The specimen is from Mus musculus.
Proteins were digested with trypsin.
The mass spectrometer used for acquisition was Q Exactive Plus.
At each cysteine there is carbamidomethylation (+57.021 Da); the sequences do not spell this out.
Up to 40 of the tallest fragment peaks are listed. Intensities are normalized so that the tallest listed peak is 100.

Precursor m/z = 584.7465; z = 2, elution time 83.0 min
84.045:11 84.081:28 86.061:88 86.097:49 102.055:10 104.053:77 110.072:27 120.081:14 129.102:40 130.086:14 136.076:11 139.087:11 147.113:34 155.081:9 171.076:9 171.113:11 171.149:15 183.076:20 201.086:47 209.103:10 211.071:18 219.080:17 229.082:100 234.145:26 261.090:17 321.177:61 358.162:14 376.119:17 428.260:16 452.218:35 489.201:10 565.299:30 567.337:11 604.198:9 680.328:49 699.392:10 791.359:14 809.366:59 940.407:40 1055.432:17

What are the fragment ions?
147.113 = y1 +K | 234.145 = y2 +S | 321.177 = y3 +S | 452.218 = y4 +M | 565.299 = y5 +L | 680.328 = y6 +D | 809.366 = y7 +E | 940.407 = y8 +M | 1055.432 = y9 +D | 229.082 = b2 +(ac)-AD | 129.102 = y1-H2O | 130.086 = y1-NH3 | 791.359 = y7-H2O | 211.071 = b2-H2O | 86.061 = a1 | 201.086 = a2 | 219.080 = int MS | 261.090 = int ME | 358.162 = int EDL | 376.119 = int DME | 489.201 = int MEDL | 84.045 = imm. E-H2O | 84.081 = imm. K-NH3 | 86.097 = imm. L/I | 102.055 = imm. E | 104.053 = imm. M

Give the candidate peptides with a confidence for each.
(ac)-ADMEDLMSSK
Confidence in the match: good

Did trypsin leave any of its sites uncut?
No.